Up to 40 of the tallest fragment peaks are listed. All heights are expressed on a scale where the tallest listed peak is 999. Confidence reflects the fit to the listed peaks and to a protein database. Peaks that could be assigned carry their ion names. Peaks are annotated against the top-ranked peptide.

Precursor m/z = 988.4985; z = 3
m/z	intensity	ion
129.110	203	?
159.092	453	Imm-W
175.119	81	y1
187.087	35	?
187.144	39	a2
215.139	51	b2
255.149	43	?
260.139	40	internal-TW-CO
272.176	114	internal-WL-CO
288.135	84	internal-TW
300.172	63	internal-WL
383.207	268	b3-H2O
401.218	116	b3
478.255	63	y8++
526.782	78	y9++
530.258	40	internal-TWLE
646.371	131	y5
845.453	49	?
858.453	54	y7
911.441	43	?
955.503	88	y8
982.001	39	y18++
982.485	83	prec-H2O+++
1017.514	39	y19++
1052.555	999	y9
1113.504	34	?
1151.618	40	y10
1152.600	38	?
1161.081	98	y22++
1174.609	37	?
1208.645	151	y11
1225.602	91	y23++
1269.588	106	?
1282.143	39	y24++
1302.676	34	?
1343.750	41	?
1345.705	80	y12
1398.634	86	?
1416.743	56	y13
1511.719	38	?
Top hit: ITWLEGTEASLSC[Carbamidomethyl]VAHGVPPPDVIC[Carbamidomethyl]VR (prob. 99%)
Modified residues: carbamidomethylation on C13 and carbamidomethylation on C25; Formula: C130H207N35O40S2; Precursor mass error: +1.9 ppm; Matched intensity: 82%; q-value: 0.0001; Protein: Intercellular adhesion molecule 5 (ICAM5, Q9UMF0); Location: 502-528; Taxon: Homo sapiens; Measured neutral mass: 2962.474 Da; Order taken from the database: I1-T2, G6-E8, S10-V14, P21-D22, V23-V26

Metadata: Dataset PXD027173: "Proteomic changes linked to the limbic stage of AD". The sample derives from Homo sapiens. Recorded for this sample: material: brain tissue, entorhinal cortex; clinical group: Alzheimer's disease (Braak stage III-IV); extract: NAS-d3 chemical acetylation, unenriched peptides (global proteome and acetylome). The enzyme used for digestion was trypsin. Spectra were acquired by HCD fragmentation; the instrument was Q Exactive HF.